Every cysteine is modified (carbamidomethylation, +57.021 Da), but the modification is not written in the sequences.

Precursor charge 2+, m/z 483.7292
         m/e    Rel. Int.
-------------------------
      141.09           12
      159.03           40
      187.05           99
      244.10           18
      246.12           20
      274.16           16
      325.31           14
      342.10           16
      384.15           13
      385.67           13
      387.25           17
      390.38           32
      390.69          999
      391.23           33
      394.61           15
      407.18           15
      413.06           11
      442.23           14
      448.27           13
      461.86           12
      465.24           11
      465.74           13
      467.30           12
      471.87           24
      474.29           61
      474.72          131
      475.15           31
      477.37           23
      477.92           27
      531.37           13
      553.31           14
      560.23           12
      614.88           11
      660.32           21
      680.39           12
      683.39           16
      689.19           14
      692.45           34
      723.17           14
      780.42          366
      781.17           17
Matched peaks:
mz,ion
390.69,y6 2+
780.42,y6
474.72,p-H2O 2+
187.05,b2
159.03,a2
Match: GEPEFYPK (near certain)
Modifications: none; Chemical formula: C46H63N9O14; Calculated mass: 965.4494 Da; Mass error: -5.8 ppm; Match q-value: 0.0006; Observed mass: 965.444 Da

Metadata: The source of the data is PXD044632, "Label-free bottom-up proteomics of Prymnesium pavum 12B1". The biological source of the sample is Prymnesium parvum. The sample: strain: 12B1; material: lyophilized cell pellet; extract: tryptic peptides (urea/SDS lysate). The peptides result from digestion with trypsin. Note that the data were acquired on Orbitrap Fusion with CID fragmentation. Expect fragment mass errors of up to 0.5 m/z.